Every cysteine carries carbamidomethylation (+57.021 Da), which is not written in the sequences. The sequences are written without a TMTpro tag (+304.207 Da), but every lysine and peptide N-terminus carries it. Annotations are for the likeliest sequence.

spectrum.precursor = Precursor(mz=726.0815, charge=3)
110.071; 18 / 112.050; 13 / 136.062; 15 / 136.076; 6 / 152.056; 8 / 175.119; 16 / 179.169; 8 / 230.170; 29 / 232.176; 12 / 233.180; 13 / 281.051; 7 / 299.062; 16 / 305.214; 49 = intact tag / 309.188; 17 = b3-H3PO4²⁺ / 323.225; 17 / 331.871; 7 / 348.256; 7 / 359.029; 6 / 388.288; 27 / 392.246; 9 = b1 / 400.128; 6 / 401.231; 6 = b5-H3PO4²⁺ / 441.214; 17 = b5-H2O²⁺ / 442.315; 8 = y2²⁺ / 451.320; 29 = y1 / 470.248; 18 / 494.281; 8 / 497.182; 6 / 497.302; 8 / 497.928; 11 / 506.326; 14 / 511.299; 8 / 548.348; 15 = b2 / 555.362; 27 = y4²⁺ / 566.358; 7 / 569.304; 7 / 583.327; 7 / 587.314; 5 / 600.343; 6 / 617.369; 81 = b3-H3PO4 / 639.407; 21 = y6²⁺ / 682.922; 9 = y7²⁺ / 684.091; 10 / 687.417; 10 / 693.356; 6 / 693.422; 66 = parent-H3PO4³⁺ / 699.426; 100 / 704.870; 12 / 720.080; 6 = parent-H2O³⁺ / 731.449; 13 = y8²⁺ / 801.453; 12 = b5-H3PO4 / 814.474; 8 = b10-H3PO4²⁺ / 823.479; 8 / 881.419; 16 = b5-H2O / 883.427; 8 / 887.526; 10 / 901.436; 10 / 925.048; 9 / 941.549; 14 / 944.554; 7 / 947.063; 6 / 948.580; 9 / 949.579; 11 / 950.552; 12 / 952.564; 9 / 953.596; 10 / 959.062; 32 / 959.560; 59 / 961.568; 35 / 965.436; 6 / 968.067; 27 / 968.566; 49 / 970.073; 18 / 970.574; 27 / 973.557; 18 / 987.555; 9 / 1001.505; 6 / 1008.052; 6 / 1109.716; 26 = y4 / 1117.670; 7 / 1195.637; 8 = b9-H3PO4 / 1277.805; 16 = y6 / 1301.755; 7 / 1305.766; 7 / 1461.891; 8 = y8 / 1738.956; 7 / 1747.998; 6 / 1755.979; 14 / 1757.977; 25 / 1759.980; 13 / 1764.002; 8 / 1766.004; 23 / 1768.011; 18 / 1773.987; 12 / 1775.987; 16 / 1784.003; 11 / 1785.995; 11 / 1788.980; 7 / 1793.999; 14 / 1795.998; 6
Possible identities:
  SRS[Phospho]PSPAPEKK	99%
Modified residues: phosphorylation on S3
Chemical formula: C74[13C]21H162N19[15N]6O29P
Theoretical neutral mass: 2175.2235 Da
Error: -0.4 ppm
Backbone bonds with an ion: 8 of 10
Protein's organism: Homo sapiens
Neutral mass: 2175.223 Da

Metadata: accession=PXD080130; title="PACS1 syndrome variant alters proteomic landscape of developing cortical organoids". The sample material stems from Homo sapiens. Conditions of this sample: material: cortical organoids. Protein digestion was performed with trypsin. MS2 spectra: HCD, acquired on Orbitrap Fusion Lumos.